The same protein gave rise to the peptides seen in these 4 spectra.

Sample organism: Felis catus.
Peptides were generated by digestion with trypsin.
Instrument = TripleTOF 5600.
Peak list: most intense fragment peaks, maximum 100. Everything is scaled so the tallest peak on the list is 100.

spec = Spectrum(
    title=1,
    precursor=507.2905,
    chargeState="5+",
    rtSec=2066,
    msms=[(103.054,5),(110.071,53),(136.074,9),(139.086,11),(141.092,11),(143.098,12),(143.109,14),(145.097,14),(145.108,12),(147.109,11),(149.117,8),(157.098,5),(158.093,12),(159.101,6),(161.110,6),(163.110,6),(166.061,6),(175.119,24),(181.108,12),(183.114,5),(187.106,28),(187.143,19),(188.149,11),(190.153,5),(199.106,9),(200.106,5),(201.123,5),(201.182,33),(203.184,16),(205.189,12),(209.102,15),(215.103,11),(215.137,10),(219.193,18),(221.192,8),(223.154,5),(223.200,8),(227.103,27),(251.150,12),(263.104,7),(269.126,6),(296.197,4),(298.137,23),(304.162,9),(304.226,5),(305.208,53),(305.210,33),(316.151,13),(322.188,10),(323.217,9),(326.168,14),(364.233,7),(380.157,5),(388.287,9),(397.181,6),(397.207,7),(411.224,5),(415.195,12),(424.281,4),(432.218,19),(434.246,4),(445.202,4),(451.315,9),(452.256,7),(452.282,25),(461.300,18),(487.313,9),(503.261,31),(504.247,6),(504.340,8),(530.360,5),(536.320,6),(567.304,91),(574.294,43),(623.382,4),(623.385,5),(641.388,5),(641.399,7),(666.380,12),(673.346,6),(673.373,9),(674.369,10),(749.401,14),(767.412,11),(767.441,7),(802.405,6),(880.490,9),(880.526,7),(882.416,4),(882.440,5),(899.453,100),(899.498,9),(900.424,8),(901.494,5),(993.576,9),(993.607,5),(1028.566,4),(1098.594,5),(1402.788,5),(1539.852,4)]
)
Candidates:
  [iTRAQ8plex]-FDVTLLHAK[iTRAQ8plex]PEVAAQER (prob. 99%)
Fragment assignments: [(110.07, "Imm-H"), (158.09, "y(1)-NH3+"), (175.12, "y(1)+"), (298.14, "int DVT-H2O"), (304.16, "y(2)+"), (305.21, "whole tag"), (316.15, "int DVT"), (322.19, "int LHA"), (326.17, "int PEV"), (364.23, "int LLH"), (397.21, "int PEVA"), (415.20, "y(3)-NH3+"), (424.28, "a(1)+"), (432.22, "y(3)+"), (452.28, "b(1)+"), (503.26, "y(4)+"), (567.30, "b(2)+"), (574.29, "y(5)+"), (641.40, "int HAK[iTRAQ8plex]"), (666.38, "b(3)+"), (673.37, "y(6)+"), (749.40, "b(4)-H2O+"), (767.41, "b(4)+"), (802.41, "y(7)+"), (880.53, "b(5)+"), (882.44, "y(8)-NH3+"), (899.45, "y(8)+"), (993.61, "b(6)+"), (1402.79, "y(10)+"), (1539.85, "y(11)+")]

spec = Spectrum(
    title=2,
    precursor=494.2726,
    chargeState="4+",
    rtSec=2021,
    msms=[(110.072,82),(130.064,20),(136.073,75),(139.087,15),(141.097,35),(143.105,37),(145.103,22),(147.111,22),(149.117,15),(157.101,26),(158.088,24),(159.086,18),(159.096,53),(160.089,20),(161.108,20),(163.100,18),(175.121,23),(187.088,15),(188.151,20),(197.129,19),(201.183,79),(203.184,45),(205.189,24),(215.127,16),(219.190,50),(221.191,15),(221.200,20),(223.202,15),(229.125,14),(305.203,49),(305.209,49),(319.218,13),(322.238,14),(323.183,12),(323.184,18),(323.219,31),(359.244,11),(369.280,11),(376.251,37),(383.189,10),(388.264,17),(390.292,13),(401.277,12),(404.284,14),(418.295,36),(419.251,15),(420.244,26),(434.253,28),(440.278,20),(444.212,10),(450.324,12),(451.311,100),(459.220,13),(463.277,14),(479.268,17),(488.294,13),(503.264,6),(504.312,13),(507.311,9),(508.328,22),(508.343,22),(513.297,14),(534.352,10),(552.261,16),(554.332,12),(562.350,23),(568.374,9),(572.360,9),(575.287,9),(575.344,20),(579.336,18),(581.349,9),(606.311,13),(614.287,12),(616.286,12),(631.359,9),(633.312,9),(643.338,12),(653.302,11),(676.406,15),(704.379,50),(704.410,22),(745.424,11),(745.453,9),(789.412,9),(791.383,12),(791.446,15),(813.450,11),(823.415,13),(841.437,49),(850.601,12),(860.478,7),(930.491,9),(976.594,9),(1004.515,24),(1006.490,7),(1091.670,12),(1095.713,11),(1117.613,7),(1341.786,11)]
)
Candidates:
  [iTRAQ8plex]-AQAEHYLWYGK[iTRAQ8plex] (prob. 99%)
Fragment assignments: [(110.07, "Imm-H"), (136.07, "Imm-Y"), (376.25, "b(1)+"), (451.31, "y(1)+"), (504.31, "b(2)+"), (508.34, "y(2)+"), (575.34, "b(3)+"), (643.34, "b(8)-H2O++"), (704.38, "b(4)+"), (813.45, "a(5)+"), (841.44, "b(5)+"), (1004.52, "b(6)+"), (1117.61, "b(7)+")]

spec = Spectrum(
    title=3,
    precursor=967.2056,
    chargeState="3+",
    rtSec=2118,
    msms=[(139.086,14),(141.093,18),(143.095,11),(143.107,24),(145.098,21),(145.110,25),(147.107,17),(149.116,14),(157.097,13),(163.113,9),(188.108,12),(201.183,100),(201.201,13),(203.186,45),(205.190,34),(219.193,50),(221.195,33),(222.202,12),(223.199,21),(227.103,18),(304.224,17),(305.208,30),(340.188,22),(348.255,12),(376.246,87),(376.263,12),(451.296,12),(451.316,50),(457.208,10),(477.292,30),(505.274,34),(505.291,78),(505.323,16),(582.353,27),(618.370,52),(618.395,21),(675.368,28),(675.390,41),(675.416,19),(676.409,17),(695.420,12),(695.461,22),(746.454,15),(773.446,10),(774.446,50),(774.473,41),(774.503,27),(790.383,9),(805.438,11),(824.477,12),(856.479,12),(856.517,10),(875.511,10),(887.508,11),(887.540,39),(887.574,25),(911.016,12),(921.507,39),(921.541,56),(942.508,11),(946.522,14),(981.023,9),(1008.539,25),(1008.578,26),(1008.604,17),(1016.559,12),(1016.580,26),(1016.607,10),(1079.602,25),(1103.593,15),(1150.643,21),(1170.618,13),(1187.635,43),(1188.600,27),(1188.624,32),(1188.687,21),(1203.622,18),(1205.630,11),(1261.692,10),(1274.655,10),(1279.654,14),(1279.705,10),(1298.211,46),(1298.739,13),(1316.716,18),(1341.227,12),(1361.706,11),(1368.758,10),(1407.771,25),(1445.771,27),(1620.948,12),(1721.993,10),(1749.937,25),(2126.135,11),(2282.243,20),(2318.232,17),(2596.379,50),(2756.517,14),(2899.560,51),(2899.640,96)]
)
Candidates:
  [iTRAQ8plex]-AEIGVIEGDK[iTRAQ8plex]EAASPELMK[iTRAQ8plex] (prob. 99%)
Fragment assignments: [(305.21, "whole tag"), (348.26, "a(1)+"), (376.25, "b(1)+"), (451.32, "y(1)+"), (477.29, "a(2)+"), (505.29, "b(2)+"), (582.35, "y(2)+"), (618.37, "b(3)+"), (675.39, "b(4)+"), (774.47, "b(5)+"), (824.48, "y(4)+"), (856.48, "y(10)++"), (875.51, "b(11)++"), (887.54, "b(6)+"), (911.02, "b(12)++"), (921.54, "y(5)+"), (942.51, "y(12)++"), (946.52, "b(13)++"), (981.02, "b(14)-H2O++"), (1008.58, "y(6)+"), (1016.58, "b(7)+"), (1079.60, "y(7)+"), (1150.64, "y(8)+"), (1170.62, "b(9)-H2O+"), (1188.62, "b(9)+"), (1261.69, "y(9)-H2O+"), (1279.71, "y(9)+"), (1620.95, "b(10)+"), (1749.94, "b(11)+"), (2126.14, "y(14)+"), (2282.24, "y(16)+"), (2318.23, "b(17)+")]

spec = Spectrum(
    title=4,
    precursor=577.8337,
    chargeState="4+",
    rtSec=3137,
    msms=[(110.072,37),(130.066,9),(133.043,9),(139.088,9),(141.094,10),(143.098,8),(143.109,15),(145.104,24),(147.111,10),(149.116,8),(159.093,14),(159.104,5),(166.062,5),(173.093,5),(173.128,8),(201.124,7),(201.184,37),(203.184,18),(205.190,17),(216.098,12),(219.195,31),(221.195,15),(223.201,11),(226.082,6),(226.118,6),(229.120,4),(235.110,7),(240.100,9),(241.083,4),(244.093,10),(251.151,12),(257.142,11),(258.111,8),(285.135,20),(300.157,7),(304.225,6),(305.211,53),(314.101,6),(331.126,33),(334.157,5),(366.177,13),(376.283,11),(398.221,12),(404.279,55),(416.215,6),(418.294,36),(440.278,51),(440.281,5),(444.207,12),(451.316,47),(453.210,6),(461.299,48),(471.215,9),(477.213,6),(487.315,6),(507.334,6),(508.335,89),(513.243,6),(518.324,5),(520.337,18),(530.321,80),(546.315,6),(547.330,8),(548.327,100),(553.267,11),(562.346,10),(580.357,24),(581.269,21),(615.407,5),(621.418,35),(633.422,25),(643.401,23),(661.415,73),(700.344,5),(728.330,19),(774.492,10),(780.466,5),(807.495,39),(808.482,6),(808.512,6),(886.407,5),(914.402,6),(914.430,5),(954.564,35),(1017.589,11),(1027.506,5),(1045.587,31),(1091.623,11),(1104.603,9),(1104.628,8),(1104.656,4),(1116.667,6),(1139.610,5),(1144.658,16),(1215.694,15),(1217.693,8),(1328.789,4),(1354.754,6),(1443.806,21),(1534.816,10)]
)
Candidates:
  [iTRAQ8plex]-VGSLLSQDIHFWIGK[iTRAQ8plex] (prob. 99%)
Fragment assignments: [(110.07, "Imm-H"), (159.09, "Imm-W"), (216.10, "int SQ"), (244.09, "int QD"), (251.15, "int IH"), (305.21, "whole tag"), (366.18, "int DIH"), (376.28, "a(1)+"), (404.28, "b(1)+"), (444.21, "int LSQD"), (451.32, "y(1)+"), (461.30, "b(2)+"), (508.34, "y(2)+"), (513.24, "int DIHF"), (520.34, "a(3)+"), (530.32, "b(3)-H2O+"), (546.32, "y(6)++"), (548.33, "b(3)+"), (621.42, "y(3)+"), (633.42, "a(4)+"), (643.40, "b(4)-H2O+"), (661.42, "b(4)+"), (774.49, "b(5)+"), (807.50, "y(4)+"), (954.56, "y(5)+"), (1091.62, "y(6)+"), (1104.60, "b(8)+"), (1217.69, "b(9)+"), (1354.75, "b(10)+"), (1534.82, "y(10)+")]

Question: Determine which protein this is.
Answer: HP domain-containing protein (AVIL, A0ABI7X9F4).

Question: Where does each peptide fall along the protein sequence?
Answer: VGSLLSQDIHFWIGK (51-65), AEIGVIEGDKEAASPELMK (203-221), FDVTLLHAKPEVAAQER (372-388), AQAEHYLWYGK (547-557).

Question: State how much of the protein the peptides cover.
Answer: Together they cover 62 out of 816 residues (8%).